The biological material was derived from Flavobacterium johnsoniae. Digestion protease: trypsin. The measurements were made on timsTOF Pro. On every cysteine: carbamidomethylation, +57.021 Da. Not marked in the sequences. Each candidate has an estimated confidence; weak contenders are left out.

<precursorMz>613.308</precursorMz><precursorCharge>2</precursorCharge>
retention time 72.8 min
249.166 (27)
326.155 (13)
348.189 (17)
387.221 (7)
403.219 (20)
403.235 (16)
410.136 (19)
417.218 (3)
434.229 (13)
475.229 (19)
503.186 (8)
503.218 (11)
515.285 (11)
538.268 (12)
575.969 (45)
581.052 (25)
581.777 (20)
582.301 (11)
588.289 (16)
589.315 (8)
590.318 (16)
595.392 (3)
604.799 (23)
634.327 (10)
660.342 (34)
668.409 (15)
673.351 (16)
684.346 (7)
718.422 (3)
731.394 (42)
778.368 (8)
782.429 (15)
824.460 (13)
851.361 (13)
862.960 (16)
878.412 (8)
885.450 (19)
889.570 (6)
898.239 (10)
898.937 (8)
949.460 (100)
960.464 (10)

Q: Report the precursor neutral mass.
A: First m/z − 1.00728, then × 2: 1224.601 Da.

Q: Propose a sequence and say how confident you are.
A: YLAM[Oxidation]AAWLDR
Conf.: 0.99

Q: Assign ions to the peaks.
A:
- 348.189: b3
- 403.235: y3
- 475.229: y8²⁺
- 589.315: y4
- 604.799: p-NH3²⁺
- 660.342: y5
- 731.394: y6
- 878.412: y7
- 949.460: y8

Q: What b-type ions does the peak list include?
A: b3.

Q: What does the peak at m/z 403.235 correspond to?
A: m/z 403.235 = y3; the last 3 residues (LDR), charge 1+.

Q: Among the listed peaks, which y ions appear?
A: y3, y4, y5, y6, y7 and y8.